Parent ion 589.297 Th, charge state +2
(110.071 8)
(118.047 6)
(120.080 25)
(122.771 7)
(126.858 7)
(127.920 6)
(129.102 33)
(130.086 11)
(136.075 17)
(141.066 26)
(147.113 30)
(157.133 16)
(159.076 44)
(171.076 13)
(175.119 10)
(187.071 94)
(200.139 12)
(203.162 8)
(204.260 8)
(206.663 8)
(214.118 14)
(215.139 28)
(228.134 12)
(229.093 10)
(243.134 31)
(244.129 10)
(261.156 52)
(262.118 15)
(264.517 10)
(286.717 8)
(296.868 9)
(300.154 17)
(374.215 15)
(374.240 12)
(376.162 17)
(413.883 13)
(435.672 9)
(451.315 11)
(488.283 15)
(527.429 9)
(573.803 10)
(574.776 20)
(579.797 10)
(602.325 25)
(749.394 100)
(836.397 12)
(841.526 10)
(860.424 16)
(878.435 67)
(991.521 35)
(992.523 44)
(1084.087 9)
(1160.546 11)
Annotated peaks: 147.113: y(1) +K; 261.156: y(2) +N; 374.240: y(3) +I; 488.283: y(4) +N; 602.325: y(5) +N; 749.394: y(6) +F; 878.435: y(7) +E; 991.521: y(8) +L; 187.071: b(2) +GE; 300.154: b(3) +L; 129.102: y(1)-H2O; 130.086: y(1)-NH3; 244.129: y(2)-NH3; 860.424: y(7)-H2O; 159.076: a(2); 200.139: internal-NI-CO; 215.139: internal-EL-CO; 228.134: internal-NI; 229.093: internal-NN; 243.134: internal-EL; 262.118: internal-FN; 376.162: internal-FNN; 120.080: imm F
Best match: GELEFNNINK (0.99)
Explained intensity: 66%; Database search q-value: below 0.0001

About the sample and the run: Species: Flavobacterium johnsoniae UW101. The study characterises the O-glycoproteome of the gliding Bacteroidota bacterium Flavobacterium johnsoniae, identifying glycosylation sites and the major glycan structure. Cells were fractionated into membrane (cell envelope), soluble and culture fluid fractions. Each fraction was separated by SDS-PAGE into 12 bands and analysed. The proteins underwent trypsin digestion. Measured on Orbitrap Fusion Lumos.